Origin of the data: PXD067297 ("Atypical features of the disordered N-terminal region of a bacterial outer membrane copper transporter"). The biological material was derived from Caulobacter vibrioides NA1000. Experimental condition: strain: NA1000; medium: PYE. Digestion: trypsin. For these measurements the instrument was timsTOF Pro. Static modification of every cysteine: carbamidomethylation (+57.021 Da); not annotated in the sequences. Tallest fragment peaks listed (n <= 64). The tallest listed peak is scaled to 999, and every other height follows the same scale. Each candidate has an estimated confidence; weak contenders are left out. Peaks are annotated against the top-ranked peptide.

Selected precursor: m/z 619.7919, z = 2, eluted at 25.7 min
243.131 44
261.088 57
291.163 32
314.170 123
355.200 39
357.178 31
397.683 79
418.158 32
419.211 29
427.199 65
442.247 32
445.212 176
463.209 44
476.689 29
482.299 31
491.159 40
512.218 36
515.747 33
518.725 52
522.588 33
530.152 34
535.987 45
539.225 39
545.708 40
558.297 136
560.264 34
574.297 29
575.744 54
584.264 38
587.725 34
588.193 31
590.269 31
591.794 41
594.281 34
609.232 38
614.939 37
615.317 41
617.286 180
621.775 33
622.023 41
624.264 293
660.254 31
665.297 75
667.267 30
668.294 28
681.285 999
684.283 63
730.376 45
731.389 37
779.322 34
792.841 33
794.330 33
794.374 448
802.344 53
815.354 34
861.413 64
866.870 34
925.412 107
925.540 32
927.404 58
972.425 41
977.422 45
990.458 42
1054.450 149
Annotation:
  291.163 y3 +GSK
  624.264 y6 +GEM[+15.9949]
  681.285 y7 +G
  794.374 y8 +L
  397.683 y8++
  925.412 y9 +M
  463.209 y9++
  1054.450 y10 +E
  584.264 y11++ +I
  314.170 b3 +AIE
  445.212 b4 +M
  558.297 b5 +L
  615.317 b6 +G
  560.264 y6-CH4SO
  617.286 y7-CH4SO
  730.376 y8-CH4SO
  861.413 y9-CH4SO
  990.458 y10-CH4SO
  518.725 y10-H2O++
  427.199 b4-H2O
  243.131 internal IE
  261.088 internal EM
  357.178 internal LGGE
Putative IDs: {"AIEMLGGEM[+15.9949]GSK": "firm"}
Mods: oxidation on M9; Intensity explained: 68%; Cleavages seen: 7 of 11; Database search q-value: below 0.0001; Organism: Caulobacter vibrioides